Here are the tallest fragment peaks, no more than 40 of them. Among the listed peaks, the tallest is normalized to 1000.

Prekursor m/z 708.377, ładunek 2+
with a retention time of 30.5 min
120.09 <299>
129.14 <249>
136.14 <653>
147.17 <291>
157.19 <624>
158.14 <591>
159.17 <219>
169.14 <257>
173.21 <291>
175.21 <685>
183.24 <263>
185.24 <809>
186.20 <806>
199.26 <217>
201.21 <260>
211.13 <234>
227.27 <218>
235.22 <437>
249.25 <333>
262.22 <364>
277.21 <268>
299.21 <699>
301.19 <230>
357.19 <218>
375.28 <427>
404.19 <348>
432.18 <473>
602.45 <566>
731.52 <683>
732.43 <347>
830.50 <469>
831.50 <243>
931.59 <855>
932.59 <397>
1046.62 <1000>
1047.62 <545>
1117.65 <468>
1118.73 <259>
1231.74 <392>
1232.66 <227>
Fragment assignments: 175.21 y1; 262.22 y2; 375.28 y3; 602.45 y5; 731.52 y6; 830.50 y7; 931.59 y8; 1046.62 y9; 1117.65 y10; 1231.74 y11; 185.24 b2; 299.21 b3; 157.19 a2 or y1-18; 357.19 y6-18^2 or y3-18; 732.43 y6 iso1; 831.50 y7 iso1; 932.59 y8 iso1; 1047.62 y9 iso1; 1118.73 y10 iso1; 1232.66 y11 iso1
Rank 1: IANADTVENIISR (almost certain)
PTMs: none
Formula: C59H102N18O22
Monoisotopic mass: 1414.7416 Da
Matched intensity: 60%
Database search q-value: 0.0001
From protein: leucine--tRNA ligase (LOC412282, A0A7M7TFB6)
Protein's organism: Apis mellifera
Precursor neutral mass: 1414.739 Da

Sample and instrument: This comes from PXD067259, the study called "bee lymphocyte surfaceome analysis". Species sampled: Apis mellifera. The digestion used trypsin. Mass spectrometer Orbitrap Exploris 240, fragmentation HCD. Fragments were measured at unit resolution, so match them within 0.5 m/z.